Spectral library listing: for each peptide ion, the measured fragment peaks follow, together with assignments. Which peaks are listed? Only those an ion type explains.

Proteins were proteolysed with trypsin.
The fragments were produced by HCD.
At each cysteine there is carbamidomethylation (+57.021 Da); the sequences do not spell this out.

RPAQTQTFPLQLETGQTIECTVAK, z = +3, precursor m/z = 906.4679
197.1283/8 <TI-H2O internal>,201.1236/8 <y2-NH3>,211.1441/12 <PL internal>,214.1553/5 <LQ-CO internal>,
215.1389/5 <TI internal>,218.1499/11 <y2>,242.1502/9 <LQ internal>,243.1330/9 <LE internal>,
245.1288/4 <FP internal>,287.1350/8 <TGQ internal>,297.1560/5 <PAQ internal>,317.2180/7 <y3>,
339.2031/47 <PLQ internal>,371.1947/6 <QLE internal>,383.2029/7 <b7-H2O²⁺>,392.2130/7 <b7²⁺>,
456.7385/13 <b8-H2O²⁺>,514.2732/14 <b9²⁺>,578.3016/9 <y5>,634.8428/6 <b11²⁺>,
682.3694/9 <b6>,691.3845/12 <b12²⁺>,707.3377/33 <y6>,765.4095/10 <b7-H2O>,
766.3823/6 <b7-NH3>,783.4101/19 <b7>,820.4254/17 <y7>,902.4813/30 <a8>,
921.4694/18 <y8>,930.4775/100 <b8>,1106.5416/28 <y10>,1112.6166/10 <a10>,
1140.6254/25 <b10>,1207.6080/30 <y11>,1268.6816/28 <b11>,1336.6443/14 <y12>,
1449.7147/9 <y13>,1450.7156/13 <y13+i>
Conf.: firm, 99%

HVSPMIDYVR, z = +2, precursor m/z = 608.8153
86.0972/51 <immonium L/I>,88.0401/3 <immonium D>,104.0536/9 <immonium M>,110.0718/100 <immonium H>,
112.0875/3 <immonium R-NH3>,136.0759/9 <immonium Y>,157.0975/2 <SP-CO internal>,158.0925/4 <y1-NH3>,
175.1194/25 <y1>,185.0920/4 <SP internal>,201.1065/3 <PM-CO internal>,209.1401/89 <a2>,
229.1008/4 <PM internal>,237.1350/53 <b2>,257.1604/3 <y2-NH3>,274.1883/8 <y2>,
324.1659/4 <b3>,437.2526/17 <y3>,447.2343/3 <y7²⁺>,457.2092/3 <PMID internal>,
552.2766/2 <y4>,665.3512/3 <b6>,796.4030/4 <y6>,893.4544/19 <y7>,
962.4817/4 <y8-H2O>,963.4645/3 <y8-NH3>,980.4879/56 <y8>,1079.5564/16 <y9>
Conf.: firm, 99%

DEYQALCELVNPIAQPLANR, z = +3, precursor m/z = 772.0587
175.1195/10 <y1>,217.0822/21 <a2>,245.0772/41 <b2>,282.1813/11 <PIA internal>,
285.6727/5 <y5²⁺>,289.1620/5 <y2>,325.1876/7 <NPI internal>,360.1999/8 <y3>,
363.1670/8 <YQA internal>,396.2251/6 <NPIA internal>,403.1642/28 <LCE internal>,408.1409/12 <b3>,
410.2412/7 <PIAQ internal>,473.2844/5 <y4>,490.2883/12 <y9²⁺>,502.2346/6 <CELV internal>,
536.1982/9 <b4>,553.3047/10 <y5-NH3>,570.3372/87 <y5>,607.2369/24 <b5>,
681.3643/11 <y6-NH3>,698.3999/31 <y6>,702.3140/5 <b6-H2O>,720.3191/14 <b6>,
752.4048/5 <y7-NH3>,769.4330/100 <y7>,880.3572/4 <b7>,882.5175/17 <y8>,
962.5447/5 <y9-NH3>,979.5703/94 <y9>,1009.3943/13 <b8>,1093.6113/41 <y10>,
1192.6909/11 <y11>,1221.5469/6 <b10>
Conf.: firm, 99%